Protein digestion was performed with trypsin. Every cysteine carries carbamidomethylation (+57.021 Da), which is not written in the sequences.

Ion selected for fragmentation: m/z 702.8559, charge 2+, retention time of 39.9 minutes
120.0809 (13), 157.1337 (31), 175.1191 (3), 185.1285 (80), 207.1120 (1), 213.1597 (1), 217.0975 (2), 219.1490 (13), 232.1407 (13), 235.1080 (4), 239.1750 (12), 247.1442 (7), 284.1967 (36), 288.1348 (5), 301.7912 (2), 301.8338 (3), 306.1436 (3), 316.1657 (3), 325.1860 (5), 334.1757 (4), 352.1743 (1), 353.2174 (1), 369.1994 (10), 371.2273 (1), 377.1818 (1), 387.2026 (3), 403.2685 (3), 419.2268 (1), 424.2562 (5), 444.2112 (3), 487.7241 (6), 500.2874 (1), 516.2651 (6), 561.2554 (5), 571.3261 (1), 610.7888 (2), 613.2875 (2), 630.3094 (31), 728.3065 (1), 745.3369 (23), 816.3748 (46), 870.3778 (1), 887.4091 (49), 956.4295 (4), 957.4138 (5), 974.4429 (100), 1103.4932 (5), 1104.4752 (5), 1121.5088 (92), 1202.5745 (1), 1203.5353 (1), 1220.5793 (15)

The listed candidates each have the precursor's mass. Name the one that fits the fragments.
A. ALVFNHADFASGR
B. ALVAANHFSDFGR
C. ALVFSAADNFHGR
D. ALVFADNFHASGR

ALVFSAADNFHGR, labeled C. Matches among the b and y ions: 10 for A, 8 for B, 17 for C and 10 for D.

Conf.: 0.99
Interpreted peaks: 974.44 = y9 | 1121.51 = y10 | 185.13 = b2 | 887.41 = y8 | 816.37 = y7 | 284.20 = b3 | 630.31 = y5 | 157.13 = a2 | 745.34 = y6 | 1220.58 = y11 | 232.14 = y2 | 219.15 = int VF-CO | 120.08 = Imm-F | 369.20 = y3 | 247.14 = int VF | 516.27 = y4 | 487.72 = y9^2 | 288.13 = int FSA-H2O | 561.26 = y10^2 | 957.41 = y9-NH3 | 1104.48 = y10-NH3 | 1103.49 = y10-H2O | 956.43 = y9-H2O | 235.11 = int FS | 334.18 = int VFS | 306.14 = int FSA | 175.12 = y1 | 444.21 = y8^2 | 316.17 = int VFS-H2O | 217.10 = int FS-H2O | 610.79 = y11^2 | 613.29 = y5-NH3 | 213.16 = int LV | 207.11 = int FS-CO | 377.18 = int FSAA | 870.38 = y8-NH3 | 500.29 = b5-H2O | 1202.57 = y11-H2O | 352.17 = y3-NH3 | 728.31 = y6-NH3 | 571.33 = b6-H2O